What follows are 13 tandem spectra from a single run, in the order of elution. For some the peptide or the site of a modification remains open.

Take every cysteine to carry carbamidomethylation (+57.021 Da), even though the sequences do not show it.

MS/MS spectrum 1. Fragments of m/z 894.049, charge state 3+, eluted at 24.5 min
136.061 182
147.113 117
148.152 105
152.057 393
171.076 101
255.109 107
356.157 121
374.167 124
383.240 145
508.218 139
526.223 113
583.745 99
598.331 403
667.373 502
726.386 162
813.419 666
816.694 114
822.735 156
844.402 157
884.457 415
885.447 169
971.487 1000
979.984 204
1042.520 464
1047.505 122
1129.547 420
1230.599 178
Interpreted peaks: [(147.113, "y1 +K"), (383.240, "y3 +HV"), (598.331, "y5 +TN"), (726.386, "y6 +Q"), (813.419, "y7 +S"), (884.457, "y8 +A"), (971.487, "y9 +S"), (1042.520, "y10 +A"), (1129.547, "y11 +S"), (1230.599, "y12 +T"), (374.167, "b4"), (255.109, "b3-H2O"), (356.157, "b4-H2O")]
Peptide: ASNTST(ph)PT(ph)KGNTETSASASQTNHVK as its M+1 isotope
Est. probability: 0.25
Runners-up: ASNTS(ph)T(ph)PTKGNTETSASASQTNHVK as its M+1 isotope (0.20); ASNTST(ph)PTKGNT(ph)ETSASASQTNHVK as its M+1 isotope (0.15); ASNTS(ph)TPT(ph)KGNTETSASASQTNHVK as its M+1 isotope (0.05); something else (0.35)
Measured neutral mass: 2679.125 Da (M+1 peak)

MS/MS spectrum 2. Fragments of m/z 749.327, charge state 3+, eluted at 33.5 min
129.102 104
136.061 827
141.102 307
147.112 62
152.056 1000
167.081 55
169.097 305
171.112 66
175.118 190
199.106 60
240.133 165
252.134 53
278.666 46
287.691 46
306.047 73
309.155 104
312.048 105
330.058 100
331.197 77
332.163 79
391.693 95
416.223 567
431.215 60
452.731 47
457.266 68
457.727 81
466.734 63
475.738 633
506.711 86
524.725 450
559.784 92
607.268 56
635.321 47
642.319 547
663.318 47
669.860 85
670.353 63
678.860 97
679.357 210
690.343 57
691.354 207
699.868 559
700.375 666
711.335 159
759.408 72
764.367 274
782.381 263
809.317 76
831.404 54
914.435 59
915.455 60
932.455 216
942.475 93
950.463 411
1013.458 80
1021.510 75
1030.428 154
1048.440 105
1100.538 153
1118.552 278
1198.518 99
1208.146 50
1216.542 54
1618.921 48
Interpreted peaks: [(175.118, "y1 +R"), (199.106, "b2 +TP"), (782.381, "b8"), (391.693, "b8++"), (950.463, "b10 +PA"), (475.738, "b10++"), (1118.552, "b12 +PA"), (559.784, "b12++"), (679.357, "b15++ +PAA"), (1030.428, "y10-H3PO4"), (1198.518, "y12-H3PO4"), (252.134, "b3-H2O"), (764.367, "b8-H2O"), (431.215, "b9-H2O++"), (932.455, "b10-H2O"), (466.734, "b10-H2O++"), (1100.538, "b12-H2O"), (635.321, "b14-NH3++"), (670.353, "b15-H2O++"), (171.112, "a2"), (240.133, "int(APA)")]
Peptide: TPADRGPSPAPAPAAS(ph)PQ(deam)PGS(ph)R
Est. probability: 0.50
Runners-up: something else (0.50)
Measured neutral mass: 2244.959 Da

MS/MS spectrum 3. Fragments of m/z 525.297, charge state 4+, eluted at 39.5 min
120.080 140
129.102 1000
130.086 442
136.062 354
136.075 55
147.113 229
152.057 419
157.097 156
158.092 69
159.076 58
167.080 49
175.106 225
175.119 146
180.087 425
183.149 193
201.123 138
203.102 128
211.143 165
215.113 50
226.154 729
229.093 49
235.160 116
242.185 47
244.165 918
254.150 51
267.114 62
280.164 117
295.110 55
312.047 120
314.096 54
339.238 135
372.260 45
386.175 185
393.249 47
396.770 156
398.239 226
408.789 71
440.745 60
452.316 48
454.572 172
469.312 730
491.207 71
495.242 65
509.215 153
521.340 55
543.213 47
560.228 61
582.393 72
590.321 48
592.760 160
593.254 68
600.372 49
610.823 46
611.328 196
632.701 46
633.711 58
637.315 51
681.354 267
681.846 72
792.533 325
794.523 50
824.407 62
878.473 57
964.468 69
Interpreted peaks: [(147.113, "y1 +K"), (244.165, "y2 +P"), (372.260, "y3 +K"), (469.312, "y4 +P"), (235.160, "y4++"), (582.393, "y5 +I"), (792.533, "y7 +PL"), (396.770, "y7++"), (632.701, "y16+++"), (203.102, "b2 +TT"), (560.228, "b5 +NNE"), (129.102, "y1-H2O"), (130.086, "y1-NH3"), (226.154, "y2-H2O"), (175.106, "a2"), (339.238, "int(IKP)")]
Peptide: TTNNEKS(ph)PIIKPLIPKPK
Est. probability: 0.90
Runners-up: none found
Elemental formula: C92H161N24O29P
Monoisotopic mass: 2097.1599 Da
Bonds covered: 8 of 17
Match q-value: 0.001
Protein match: WD repeat and HMG-box DNA-binding protein 1 (WDHD1, O75717)
Measured neutral mass: 2097.159 Da

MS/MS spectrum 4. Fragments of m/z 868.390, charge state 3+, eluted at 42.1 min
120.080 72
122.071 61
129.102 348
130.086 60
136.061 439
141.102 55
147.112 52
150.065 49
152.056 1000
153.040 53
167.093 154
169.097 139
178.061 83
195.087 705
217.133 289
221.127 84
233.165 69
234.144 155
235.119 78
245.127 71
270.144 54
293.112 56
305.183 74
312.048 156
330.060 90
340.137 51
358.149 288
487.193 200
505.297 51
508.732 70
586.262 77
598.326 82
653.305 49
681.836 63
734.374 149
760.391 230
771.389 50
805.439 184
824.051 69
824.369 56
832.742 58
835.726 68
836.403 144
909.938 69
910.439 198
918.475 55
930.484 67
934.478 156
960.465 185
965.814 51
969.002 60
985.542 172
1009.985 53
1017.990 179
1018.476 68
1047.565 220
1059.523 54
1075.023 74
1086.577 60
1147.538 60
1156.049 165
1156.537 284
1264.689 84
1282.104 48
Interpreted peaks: [(147.112, "y1 +K"), (234.144, "y2 +S"), (305.183, "y3 +A"), (505.297, "y5 +SL"), (805.439, "y9"), (934.478, "y10 +Q(deam)"), (1047.565, "y11 +L"), (195.087, "b2 +GH"), (358.149, "b3 +Y"), (487.193, "b4 +E"), (586.262, "b5 +V"), (129.102, "y1-H2O"), (130.086, "y1-NH3"), (909.938, "y19-H3PO4++"), (960.465, "y20-H3PO4++"), (1156.049, "y23-H3PO4++"), (340.137, "b3-H2O"), (167.093, "a2"), (835.726, "parent-H3PO4+++")]
Peptide: GHYEVTGSDDET(ph)GKLQ(deam)GSGVSLASK
Est. probability: 0.90
Runners-up: none found
Elemental formula: C105H168N29O46P
Monoisotopic mass: 2602.1436 Da
Bonds covered: 11 of 24
Protein match: Neuroblast differentiation-associated protein AHNAK (AHNAK, Q09666)
Measured neutral mass: 2602.148 Da

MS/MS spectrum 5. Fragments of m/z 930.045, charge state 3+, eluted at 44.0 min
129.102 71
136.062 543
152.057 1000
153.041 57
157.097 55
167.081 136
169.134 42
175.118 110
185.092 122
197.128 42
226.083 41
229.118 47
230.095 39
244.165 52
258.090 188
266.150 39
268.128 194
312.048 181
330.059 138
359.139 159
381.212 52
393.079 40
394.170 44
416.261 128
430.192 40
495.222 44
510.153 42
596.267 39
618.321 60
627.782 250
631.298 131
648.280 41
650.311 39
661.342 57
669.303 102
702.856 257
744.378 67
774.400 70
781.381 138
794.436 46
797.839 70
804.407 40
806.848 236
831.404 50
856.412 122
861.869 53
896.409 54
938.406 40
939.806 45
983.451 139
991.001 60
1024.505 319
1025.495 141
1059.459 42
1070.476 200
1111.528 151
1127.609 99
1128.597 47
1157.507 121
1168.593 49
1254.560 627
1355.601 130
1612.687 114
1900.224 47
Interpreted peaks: [(175.118, "y1 +R"), (416.261, "y3 +LQ"), (266.150, "y4++ +D"), (618.321, "y5 +S"), (781.381, "y6 +Y"), (896.409, "y7 +D"), (983.451, "y8 +S"), (1070.476, "y9 +S"), (1157.507, "y10 +S"), (1254.560, "y11 +P"), (627.782, "y11++"), (1355.601, "y12 +T"), (1612.687, "y14 +PC"), (806.848, "y14++"), (669.303, "y12-H2O++"), (797.839, "y14-H2O++"), (861.869, "y15-H2O++"), (430.192, "b5-H3PO4"), (510.153, "b5-H2O"), (359.139, "int(PCT)")]
Peptide: S(ph)SSSVTTSETQPCTPSSSDYSDLQR as its M+1 isotope
Est. probability: 0.35
Runners-up: SSS(ph)SVTTSETQPCTPSSSDYSDLQR as its M+1 isotope (0.25); SS(ph)SSVTTSETQPCTPSSSDYSDLQR as its M+1 isotope (0.20); SSSS(ph)VTTSETQPCTPSSSDYSDLQR as its M+1 isotope (0.15)
Protein match: Vasodilator-stimulated phosphoprotein (VASP, P50552)
Measured neutral mass: 2787.113 Da (M+1 peak)

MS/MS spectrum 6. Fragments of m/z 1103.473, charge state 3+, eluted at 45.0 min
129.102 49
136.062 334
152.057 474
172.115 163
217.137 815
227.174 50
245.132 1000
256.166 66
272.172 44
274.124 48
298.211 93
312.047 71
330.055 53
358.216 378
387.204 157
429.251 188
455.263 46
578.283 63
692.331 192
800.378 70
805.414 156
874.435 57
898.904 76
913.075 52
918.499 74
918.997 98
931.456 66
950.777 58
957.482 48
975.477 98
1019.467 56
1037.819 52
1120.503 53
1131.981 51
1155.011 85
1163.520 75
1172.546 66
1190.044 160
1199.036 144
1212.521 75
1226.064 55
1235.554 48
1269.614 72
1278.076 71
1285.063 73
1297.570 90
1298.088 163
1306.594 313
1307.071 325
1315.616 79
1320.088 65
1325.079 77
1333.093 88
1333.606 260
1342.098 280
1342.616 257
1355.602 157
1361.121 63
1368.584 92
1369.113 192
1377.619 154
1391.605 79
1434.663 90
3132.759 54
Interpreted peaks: [(578.283, "y6"), (692.331, "y7 +N"), (805.414, "y8 +L"), (245.132, "b2 +ML"), (358.216, "b3 +L"), (429.251, "b4 +A"), (898.904, "b18++"), (387.204, "y4-NH3"), (874.435, "y9-H3PO4"), (975.477, "y10-H3PO4"), (1212.521, "y23-H3PO4++"), (1019.467, "b21-H3PO4++"), (217.137, "a2"), (256.166, "int(LAA)"), (298.211, "int(LLA)")]
Peptide: MLLAAGSAASGNNHRDDDTAS(ph)VTS(ph)LNSSATGR as its M+1 isotope
Est. probability: 0.70
Runners-up: MLLAAGSAASGNNHRDDDT(ph)ASVTS(ph)LNSSATGR as its M+1 isotope (0.15); something else (0.15)
Protein match: Transcription initiation factor TFIID subunit 1 (TAF1, P21675)
Measured neutral mass: 3307.397 Da (M+1 peak)

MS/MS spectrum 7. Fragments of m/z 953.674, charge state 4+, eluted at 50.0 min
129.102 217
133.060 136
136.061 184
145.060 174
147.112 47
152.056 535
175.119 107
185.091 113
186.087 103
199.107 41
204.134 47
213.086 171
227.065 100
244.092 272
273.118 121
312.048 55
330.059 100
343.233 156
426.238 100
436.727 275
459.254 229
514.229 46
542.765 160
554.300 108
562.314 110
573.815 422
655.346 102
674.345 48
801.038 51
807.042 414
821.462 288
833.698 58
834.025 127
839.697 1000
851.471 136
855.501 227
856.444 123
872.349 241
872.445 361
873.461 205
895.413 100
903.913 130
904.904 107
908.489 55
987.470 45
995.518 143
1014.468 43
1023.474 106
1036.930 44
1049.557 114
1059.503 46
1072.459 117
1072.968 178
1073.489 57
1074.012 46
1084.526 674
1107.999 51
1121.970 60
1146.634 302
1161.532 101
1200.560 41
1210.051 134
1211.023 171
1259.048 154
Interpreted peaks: [(147.112, "y1 +K"), (204.134, "y2 +G"), (459.254, "y5 +PSA"), (674.345, "y7 +TN"), (872.445, "y9 +PT"), (436.727, "y9++"), (987.470, "y10 +D"), (1084.526, "y11 +P"), (542.765, "y11++"), (129.102, "y1-H2O"), (1036.930, "b18-H3PO4++"), (1072.459, "b19-H3PO4++"), (273.118, "int(SGQ)"), (1072.968, "b19-H3PO4++ isotope")]
Peptide: KYT(ph)LENKEEGS(ph)LSDTEADAVSGQLPDPTTNPSAGK as its M+2 isotope
Est. probability: 0.15
Runners-up: KY(ph)TLENKEEGS(ph)LSDTEADAVSGQLPDPTTNPSAGK as its M+2 isotope (0.10); KYT(ph)LENKEEGSLS(ph)DTEADAVSGQLPDPTTNPSAGK as its M+2 isotope (0.10); KYTLENKEEGS(ph)LS(ph)DTEADAVSGQLPDPTTNPSAGK as its M+2 isotope (0.10); something else (0.55)
Measured neutral mass: 3810.667 Da (M+2 peak)

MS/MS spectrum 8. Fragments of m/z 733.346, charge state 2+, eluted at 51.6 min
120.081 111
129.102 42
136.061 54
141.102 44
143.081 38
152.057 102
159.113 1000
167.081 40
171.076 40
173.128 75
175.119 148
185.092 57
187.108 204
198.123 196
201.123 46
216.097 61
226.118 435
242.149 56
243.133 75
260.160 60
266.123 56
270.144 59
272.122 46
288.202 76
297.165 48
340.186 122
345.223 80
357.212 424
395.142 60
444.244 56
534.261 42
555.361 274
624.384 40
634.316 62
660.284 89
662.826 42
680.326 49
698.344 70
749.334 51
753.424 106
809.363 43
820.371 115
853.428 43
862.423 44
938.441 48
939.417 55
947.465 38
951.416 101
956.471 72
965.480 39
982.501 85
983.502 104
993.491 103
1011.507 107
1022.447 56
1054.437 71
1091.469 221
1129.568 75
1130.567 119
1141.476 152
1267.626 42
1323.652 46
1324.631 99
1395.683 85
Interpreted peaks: [(260.160, "y2 +QL"), (357.212, "y3 +P"), (444.244, "y4 +S"), (395.142, "b3 +ARS(ph)"), (749.334, "b7"), (820.371, "b8 +A"), (951.416, "b9 +M"), (1022.447, "b10 +A"), (242.149, "y2-H2O"), (243.133, "y2-NH3"), (340.186, "y3-NH3"), (297.165, "b3-H3PO4"), (660.284, "b6-H2O"), (853.428, "b9-H3PO4"), (1011.507, "b11-H3PO4"), (1091.469, "b11-H2O")]
Peptide: ARS(ph)PSVAAMASPQL
Est. probability: 0.98
Runners-up: none found
Elemental formula: C58H101N18O22PS
Monoisotopic mass: 1464.6796 Da
Bonds covered: 7 of 13
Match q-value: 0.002
Protein match: Isoform 2 of 3-mercaptopyruvate sulfurtransferase (MPST, P25325-2)
Measured neutral mass: 1464.677 Da

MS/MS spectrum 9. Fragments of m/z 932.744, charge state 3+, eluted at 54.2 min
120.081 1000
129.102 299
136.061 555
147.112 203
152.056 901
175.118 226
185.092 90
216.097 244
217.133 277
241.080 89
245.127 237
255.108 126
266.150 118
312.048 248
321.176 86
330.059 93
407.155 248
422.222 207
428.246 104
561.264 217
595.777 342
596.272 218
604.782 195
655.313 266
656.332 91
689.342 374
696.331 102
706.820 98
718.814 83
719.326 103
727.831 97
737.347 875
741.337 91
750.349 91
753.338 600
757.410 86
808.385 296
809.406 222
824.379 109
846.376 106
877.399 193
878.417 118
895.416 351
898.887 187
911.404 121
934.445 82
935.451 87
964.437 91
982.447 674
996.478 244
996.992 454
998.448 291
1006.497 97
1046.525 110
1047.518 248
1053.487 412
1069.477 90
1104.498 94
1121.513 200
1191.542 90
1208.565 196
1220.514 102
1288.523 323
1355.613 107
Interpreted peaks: [(147.112, "y1 +K"), (321.176, "y3 +SS"), (422.222, "y4 +T"), (753.338, "y7 +PSM(ox)"), (824.379, "y8 +A"), (911.404, "y9 +S"), (998.448, "y10 +S"), (1069.477, "y11 +A"), (245.127, "b2 +FP"), (696.331, "b6"), (809.406, "b7 +L"), (129.102, "y1-H2O"), (689.342, "y7-CH4SO"), (934.445, "y10-CH4SO"), (1006.497, "b9-H3PO4"), (1121.513, "b10-H3PO4"), (1208.565, "b11-H3PO4"), (1288.523, "b11-H2O"), (1355.613, "b12-H3PO4"), (217.133, "a2"), (407.155, "int(DSFG)"), (120.081, "immonium F"), (935.451, "y10-CH4SO isotope")]
Peptide: FPPPQELS(ph)QDSFGSQASSAPSM(ox)TSSK as its M+2 isotope
Est. probability: 0.80
Runners-up: something else (0.20)
Measured neutral mass: 2795.210 Da (M+2 peak)

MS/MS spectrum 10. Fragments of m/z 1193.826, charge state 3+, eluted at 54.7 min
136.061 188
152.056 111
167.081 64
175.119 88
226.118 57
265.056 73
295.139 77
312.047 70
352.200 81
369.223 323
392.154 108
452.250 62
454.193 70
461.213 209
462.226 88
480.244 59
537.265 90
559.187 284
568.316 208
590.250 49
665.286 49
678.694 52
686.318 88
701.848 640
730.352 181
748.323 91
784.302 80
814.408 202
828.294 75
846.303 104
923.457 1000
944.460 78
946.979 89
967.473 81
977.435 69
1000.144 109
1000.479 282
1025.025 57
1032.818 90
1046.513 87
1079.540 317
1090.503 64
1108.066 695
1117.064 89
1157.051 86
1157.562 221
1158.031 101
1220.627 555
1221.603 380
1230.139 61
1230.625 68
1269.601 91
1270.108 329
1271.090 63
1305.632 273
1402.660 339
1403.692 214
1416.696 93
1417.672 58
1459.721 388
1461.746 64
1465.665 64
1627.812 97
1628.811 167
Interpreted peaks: [(175.119, "y1 +R"), (369.223, "y3 +PP"), (568.316, "y5 +AQ"), (923.457, "y8 +PEE"), (462.226, "y8++"), (1079.540, "y10 +GV"), (1305.632, "y12 +PE"), (701.848, "y13++ +P"), (1459.721, "y14 +G"), (730.352, "y14++"), (1627.812, "y16 +PA"), (814.408, "y16++"), (352.200, "y3-NH3"), (946.979, "y19-H3PO4++"), (1025.025, "y20-H3PO4++"), (1157.051, "y22-H3PO4++"), (1269.601, "y24-H3PO4++"), (1465.665, "y28-H3PO4++"), (454.193, "b5-H3PO4"), (665.286, "b8-H3PO4"), (846.303, "b9-H3PO4"), (226.118, "int(PQ)"), (265.056, "int(PS(ph))"), (480.244, "int(PPEGV)"), (1157.562, "y22-H3PO4++ isotope"), (1628.811, "y16 isotope")]
Peptide: GTEPS(ph)PGGT(ph)PQPS(ph)RPVS(ph)PAGPPEGVPEEAQPPR
Est. probability: 0.80
Runners-up: GT(ph)EPSPGGT(ph)PQPS(ph)RPVS(ph)PAGPPEGVPEEAQPPR (0.05)
Protein match: B-cell CLL/lymphoma 7 protein family member C (BCL7C, Q8WUZ0)
Measured neutral mass: 3578.456 Da

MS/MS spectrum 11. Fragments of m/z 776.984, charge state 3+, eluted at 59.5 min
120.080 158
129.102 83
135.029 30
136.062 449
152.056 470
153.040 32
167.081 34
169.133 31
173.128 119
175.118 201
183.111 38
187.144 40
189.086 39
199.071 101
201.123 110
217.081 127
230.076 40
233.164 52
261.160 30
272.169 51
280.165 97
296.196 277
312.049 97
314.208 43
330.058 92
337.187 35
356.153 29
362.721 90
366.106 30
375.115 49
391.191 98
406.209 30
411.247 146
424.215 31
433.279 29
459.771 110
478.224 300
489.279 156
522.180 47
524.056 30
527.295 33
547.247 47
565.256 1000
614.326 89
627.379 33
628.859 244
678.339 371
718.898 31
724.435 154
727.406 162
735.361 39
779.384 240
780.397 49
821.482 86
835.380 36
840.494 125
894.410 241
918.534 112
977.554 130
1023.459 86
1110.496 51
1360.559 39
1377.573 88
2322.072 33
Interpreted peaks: [(175.118, "y1 +R"), (391.191, "y3 +SE"), (478.224, "y4 +S"), (565.256, "y5 +S"), (678.339, "y6 +L"), (779.384, "y7 +T"), (894.410, "y8 +D"), (1023.459, "y9 +E"), (1110.496, "y10 +S"), (201.123, "b2 +LS"), (314.208, "b3 +L"), (835.380, "b8"), (547.247, "y5-H2O"), (183.111, "b2-H2O"), (296.196, "b3-H2O"), (173.128, "a2"), (189.086, "int(ES-CO)"), (199.071, "int(ES-H2O)"), (217.081, "int(ES)"), (233.164, "int(LF-CO)"), (261.160, "int(LF)"), (375.115, "int(SDGD)"), (120.080, "immonium F")]
Peptide: LSLFSDGDSS(ph)ESEDTLSSSER as its M+1 isotope
Est. probability: 0.50
Runners-up: LSLFSDGDS(ph)SESEDTLSSSER as its M+1 isotope (0.40)
Protein match: Serine/threonine-protein kinase VRK3 (VRK3, Q8IV63)
Measured neutral mass: 2327.930 Da (M+1 peak)

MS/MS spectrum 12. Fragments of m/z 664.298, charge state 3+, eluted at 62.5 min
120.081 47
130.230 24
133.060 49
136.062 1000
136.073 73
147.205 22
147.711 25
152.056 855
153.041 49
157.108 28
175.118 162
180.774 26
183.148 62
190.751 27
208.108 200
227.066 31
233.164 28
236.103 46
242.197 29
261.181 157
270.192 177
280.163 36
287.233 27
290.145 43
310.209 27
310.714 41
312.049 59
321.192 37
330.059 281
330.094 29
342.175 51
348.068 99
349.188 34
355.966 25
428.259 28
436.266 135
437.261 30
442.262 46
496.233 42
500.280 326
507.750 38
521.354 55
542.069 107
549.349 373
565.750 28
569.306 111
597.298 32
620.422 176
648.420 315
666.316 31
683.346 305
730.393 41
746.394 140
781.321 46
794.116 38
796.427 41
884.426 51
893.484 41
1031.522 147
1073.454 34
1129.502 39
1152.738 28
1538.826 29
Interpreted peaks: [(175.118, "y1 +R"), (290.145, "y2 +D"), (500.280, "y4 +PL"), (781.321, "y6 +NS(ph)"), (496.233, "y8++ +PL"), (270.192, "b2 +RI"), (746.394, "b6"), (157.108, "y1-H2O"), (569.306, "y5-H3PO4"), (683.346, "y6-H3PO4"), (342.175, "y6-H3PO4++"), (796.427, "y7-H3PO4"), (893.484, "y8-H3PO4"), (436.266, "b4-H3PO4"), (549.349, "b5-H3PO4"), (648.420, "b6-H3PO4"), (242.197, "a2")]
Peptide: RIPS(ph)IVSS(ph)PLNS(ph)PLDR
Est. probability: 0.80
Runners-up: RIPS(ph)IVS(ph)SPLNS(ph)PLDR (0.15)
Protein match: Nuclear pore complex protein Nup153 (NUP153, P49790)
Measured neutral mass: 1989.872 Da

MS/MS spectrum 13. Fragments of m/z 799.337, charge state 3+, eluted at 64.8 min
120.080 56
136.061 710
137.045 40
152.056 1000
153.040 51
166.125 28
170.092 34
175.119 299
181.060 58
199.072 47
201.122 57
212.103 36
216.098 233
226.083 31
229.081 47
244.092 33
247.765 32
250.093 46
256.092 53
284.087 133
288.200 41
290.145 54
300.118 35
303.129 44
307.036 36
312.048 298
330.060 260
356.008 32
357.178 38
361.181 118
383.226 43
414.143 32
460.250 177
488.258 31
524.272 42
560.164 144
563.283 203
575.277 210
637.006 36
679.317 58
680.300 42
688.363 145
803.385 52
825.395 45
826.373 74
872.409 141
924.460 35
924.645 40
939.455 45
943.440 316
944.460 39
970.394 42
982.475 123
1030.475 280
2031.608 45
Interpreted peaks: [(175.119, "y1 +R"), (290.145, "y2 +D"), (361.181, "y3 +A"), (460.250, "y4 +V"), (575.277, "y5 +D"), (688.363, "y6 +L"), (803.385, "y7 +D"), (970.394, "y8 +S(ph)"), (216.098, "b2 +SQ"), (303.129, "b3 +S"), (872.409, "y8-H3PO4"), (943.440, "y9-H3PO4"), (1030.475, "y10-H3PO4"), (199.072, "b2-NH3")]
Peptide: SQSSSLLDM(ox)GNMSAS(ph)DLDVADR as its M+1 isotope
Est. probability: 0.55
Runners-up: SQSSSLLDMGNM(ox)SAS(ph)DLDVADR as its M+1 isotope (0.30)
Protein match: Exocyst complex component 1 (EXOC1, Q9NV70)
Measured neutral mass: 2394.989 Da (M+1 peak)

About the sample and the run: Material from Homo sapiens was analysed. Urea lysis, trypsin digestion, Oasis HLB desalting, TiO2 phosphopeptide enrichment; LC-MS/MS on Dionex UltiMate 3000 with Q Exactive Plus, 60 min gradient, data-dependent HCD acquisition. Recorded for this sample: material: cancer cell line. The proteins underwent trypsin digestion. Run on Q Exactive Plus, fragmented with HCD.